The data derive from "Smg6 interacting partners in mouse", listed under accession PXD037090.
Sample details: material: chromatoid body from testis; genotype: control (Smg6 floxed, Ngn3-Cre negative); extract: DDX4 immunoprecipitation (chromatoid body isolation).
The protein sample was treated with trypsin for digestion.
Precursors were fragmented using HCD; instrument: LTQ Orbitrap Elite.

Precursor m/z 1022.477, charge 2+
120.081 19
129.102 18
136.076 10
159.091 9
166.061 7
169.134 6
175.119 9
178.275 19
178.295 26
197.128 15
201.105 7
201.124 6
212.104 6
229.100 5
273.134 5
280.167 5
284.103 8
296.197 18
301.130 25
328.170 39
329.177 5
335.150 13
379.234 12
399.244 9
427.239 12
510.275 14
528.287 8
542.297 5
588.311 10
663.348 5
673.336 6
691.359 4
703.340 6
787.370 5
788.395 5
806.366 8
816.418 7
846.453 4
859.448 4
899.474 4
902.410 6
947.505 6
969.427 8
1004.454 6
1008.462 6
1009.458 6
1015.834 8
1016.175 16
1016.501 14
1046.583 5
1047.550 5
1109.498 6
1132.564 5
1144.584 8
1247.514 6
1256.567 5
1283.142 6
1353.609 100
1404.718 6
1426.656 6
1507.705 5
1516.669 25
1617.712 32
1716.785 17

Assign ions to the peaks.
136.076 immonium Y | 159.091 immonium W | 169.134 PV-CO internal | 175.119 y1 | 197.128 PV internal | 201.105 a2 | 201.124 VT internal | 229.100 b2 | 296.197 PVV internal | 328.170 b3 | 335.150 y3 | 399.244 a4 | 427.239 b4 | 510.275 b5-H2O | 528.287 b5 | 673.336 b6-H2O | 691.359 b6 | 788.395 b7 | 806.366 y7 | 969.427 y8 | 1256.567 y11 | 1353.609 y12 | 1516.669 y13 | 1617.712 y14 | 1716.785 y15

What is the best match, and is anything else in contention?
1. MPVVTYPCALYGLWDCGR, probability 0.99